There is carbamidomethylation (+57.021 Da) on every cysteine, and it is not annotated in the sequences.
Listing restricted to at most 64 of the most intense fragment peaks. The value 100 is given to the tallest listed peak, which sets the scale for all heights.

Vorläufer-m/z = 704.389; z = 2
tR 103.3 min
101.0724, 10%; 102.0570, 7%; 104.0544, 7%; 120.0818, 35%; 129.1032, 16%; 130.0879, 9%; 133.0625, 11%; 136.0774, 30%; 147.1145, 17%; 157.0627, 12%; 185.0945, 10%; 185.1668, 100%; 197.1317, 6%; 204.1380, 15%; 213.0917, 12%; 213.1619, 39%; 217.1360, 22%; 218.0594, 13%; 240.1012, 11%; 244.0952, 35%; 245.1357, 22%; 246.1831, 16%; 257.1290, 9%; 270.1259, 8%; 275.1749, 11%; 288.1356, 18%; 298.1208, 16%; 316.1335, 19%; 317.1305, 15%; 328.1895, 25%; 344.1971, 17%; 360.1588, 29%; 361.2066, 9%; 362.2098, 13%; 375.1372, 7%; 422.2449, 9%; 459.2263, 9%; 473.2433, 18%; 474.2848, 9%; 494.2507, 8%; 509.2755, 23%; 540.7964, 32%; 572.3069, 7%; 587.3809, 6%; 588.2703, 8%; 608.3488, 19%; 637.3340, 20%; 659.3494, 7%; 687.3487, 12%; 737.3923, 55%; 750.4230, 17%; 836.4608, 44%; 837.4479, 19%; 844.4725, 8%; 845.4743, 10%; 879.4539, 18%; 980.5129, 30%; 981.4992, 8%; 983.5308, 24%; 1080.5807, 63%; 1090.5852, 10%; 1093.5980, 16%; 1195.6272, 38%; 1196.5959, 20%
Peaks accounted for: 147.1145 [y1] | 204.1380 [y2] | 275.1749 [y3] | 422.2449 [y4] | 509.2755 [y5] | 608.3488 [y6] | 737.3923 [y7] | 836.4608 [y8] | 983.5308 [y9] | 1080.5807 [y10] | 540.7964 [y10^2+] | 213.1619 [b2] | 328.1895 [b3] | 129.1032 [y1-H2O] | 130.0879 [y1-NH3] | 185.1668 [a2] | 185.0945 [int(DP-CO)] | 213.0917 [int(DP)] | 360.1588 [int(DPF)] | 459.2263 [int(VDPF)] | 473.2433 [int(PFVE)] | 659.3494 [int(PFVEVS)] | 102.0570 [imm. E] | 120.0818 [imm. F]
Hits: {"LVDPFVEVSFAGK": "99%"}
Mods: none | Monoisotopic mass: 1406.7446 Da | Bonds covered: 11 of 12 | Termini: one end was not made by the enzyme | Order not fixed by the main ion series: L1-V2

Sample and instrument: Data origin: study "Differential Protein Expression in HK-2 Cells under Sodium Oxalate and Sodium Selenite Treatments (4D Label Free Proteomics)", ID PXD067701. Organism: Homo sapiens. Conditions of this sample: strain: HK-2; material: cells. Protease used: trypsin. How were the spectra acquired? On Q Exactive, using HCD.